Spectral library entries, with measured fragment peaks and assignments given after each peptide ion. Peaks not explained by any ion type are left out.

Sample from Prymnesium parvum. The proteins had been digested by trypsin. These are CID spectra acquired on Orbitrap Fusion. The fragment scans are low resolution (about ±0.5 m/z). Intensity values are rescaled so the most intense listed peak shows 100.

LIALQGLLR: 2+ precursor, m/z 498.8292
175.18 : 4 y1+
199.21 : 35 a2+
227.19 : 26 b2+
288.24 : 7 y2+
298.23 : 14 b3+
385.86 : 4 y7++
401.30 : 4 y3+
411.29 : 15 b4+
442.26 : 4 y8++
458.29 : 23 y4+
489.61 : 12 prec-H2O++
539.36 : 12 b5+
586.45 : 24 y5+
699.51 : 17 y6+
709.49 : 4 b7+
770.51 : 100 y7+
771.34 : 3 y7+ M+1
822.53 : 6 b8+
Estimated probability: 99%